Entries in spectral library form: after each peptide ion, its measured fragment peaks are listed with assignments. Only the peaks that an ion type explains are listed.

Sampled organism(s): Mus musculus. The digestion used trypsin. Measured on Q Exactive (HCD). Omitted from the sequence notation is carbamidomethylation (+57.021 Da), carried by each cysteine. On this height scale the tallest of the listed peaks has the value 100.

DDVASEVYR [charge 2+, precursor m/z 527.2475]
84.045:20 = imm E-H2O,88.040:10 = a1,102.056:28 = imm E,112.088:6 = imm R-NH3,136.076:21 = imm Y,158.093:11 = y1-NH3
175.120:37 = y1,203.066:30 = a2,231.062:49 = b2,240.135:6 = internal-VAS-H2O,258.145:19 = internal-VAS,288.118:4 = internal-ASE
302.135:12 = a3,321.156:6 = y2-NH3,330.130:24 = b3,338.181:4 = y2,401.168:3 = b4,420.227:6 = y3-NH3
437.252:16 = y3,548.286:5 = y4-H2O,566.294:13 = y4,635.325:4 = y5-H2O,653.328:63 = y5,706.351:6 = y6-H2O
724.362:100 = y6,823.427:17 = y7,921.426:6 = y8-NH3
Conf.: firm, 99%

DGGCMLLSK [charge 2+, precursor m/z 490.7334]
84.082:23 = imm K-NH3,86.097:39 = imm L/I,87.056:3 = internal-GG-CO,88.040:46 = a1,104.053:11 = imm M,115.051:4 = internal-GG
129.103:36 = y1-H2O,130.087:23 = y1-NH3,133.043:39 = imm C(cam),145.061:39 = a2,147.113:49 = y1,173.056:57 = b2
190.066:2 = internal-GC-CO,201.124:3 = internal-LS,212.067:10 = b3-H2O,216.135:17 = y2-H2O,217.119:3 = y2-NH3,218.059:15 = internal-GC
227.177:2 = internal-LL,230.078:11 = b3,234.145:100 = y2,245.132:8 = internal-ML,264.083:3 = internal-CM-CO,275.082:5 = internal-GGC
292.078:5 = internal-CM,347.229:51 = y3,349.101:4 = internal-GCM,358.217:3 = internal-MLL,362.114:3 = a4,372.097:3 = b4-H2O
376.198:12 = y6++,390.109:9 = b4,405.165:13 = internal-CML,460.315:30 = y4,462.189:7 = internal-GCML,518.250:3 = internal-CMLL
573.342:3 = y5-H2O,591.353:46 = y5,734.363:3 = y6-NH3,751.389:16 = y6,808.401:17 = y7
Conf.: firm, 99%

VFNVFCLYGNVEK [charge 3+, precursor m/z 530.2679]
120.081:100 = imm F,129.103:30 = y1-H2O,133.043:26 = imm C(cam),136.076:81 = imm Y,147.113:19 = y1,219.152:16 = a2
258.146:20 = y2-H2O,335.135:23 = internal-YGN,361.187:85 = b3,432.260:19 = a4,460.260:21 = b4,546.291:69 = y5
709.353:82 = y6,822.440:18 = y7
Conf.: firm, 99%

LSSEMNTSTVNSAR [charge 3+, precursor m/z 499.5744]
104.053:19 = imm M,157.061:11 = internal-SS-H2O,158.093:13 = y1-NH3,171.077:10 = internal-TS-H2O,173.129:46 = a2,175.071:3 = internal-SS
175.119:50 = y1,183.113:11 = b2-H2O,184.073:3 = internal-NS-H2O,189.087:15 = internal-TS,198.087:4 = internal-NT-H2O,199.072:9 = internal-SE-H2O
201.124:31 = b2,202.083:5 = internal-NS,216.099:10 = internal-NT,217.082:25 = internal-SE,246.091:10 = internal-MN,246.157:10 = y2
270.145:10 = b3-H2O,286.104:14 = internal-SSE-H2O,304.114:13 = internal-SSE,315.169:4 = y6-H2O++,333.190:22 = y3,347.141:10 = internal-MNT
399.188:3 = b4-H2O,417.201:9 = b4,430.205:18 = y4-NH3,447.232:100 = y4,546.301:62 = y5,630.323:4 = y6-NH3
644.273:3 = b6-H2O,647.349:93 = y6,734.379:39 = y7,746.311:4 = b7-NH3,835.424:12 = y8,931.456:15 = y9-H2O
932.443:5 = y9-NH3
Conf.: firm, 99%

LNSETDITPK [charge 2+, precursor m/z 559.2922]
84.045:5 = imm E-H2O,84.081:12 = imm K-NH3,86.097:100 = imm L/I,87.056:4 = imm N,88.040:2 = imm D,102.055:4 = imm E
129.102:12 = y1-H2O,130.087:6 = y1-NH3,147.113:13 = y1,189.087:2 = internal-SE-CO,197.128:1 = internal-IT-H2O,199.071:1 = internal-SE-H2O
200.139:7 = a2,202.082:5 = internal-NS,211.108:18 = b2-NH3,215.139:2 = internal-IT,217.082:6 = internal-SE,226.156:7 = y2-H2O
228.134:28 = b2,244.166:43 = y2,297.156:1 = b3-H2O,298.141:1 = b3-NH3,315.167:4 = b3,345.213:19 = y3
427.183:3 = b4-NH3,431.212:1 = internal-TDIT,433.156:2 = internal-SETD,440.287:2 = y4-H2O,458.298:5 = y4,493.743:4 = y9-H2O++
528.228:1 = b5-NH3,573.324:4 = y5,674.371:24 = y6,803.417:7 = y7,872.431:5 = y8-H2O,890.446:29 = y8
987.456:4 = y9-NH3,1004.481:10 = y9
Conf.: firm, 99%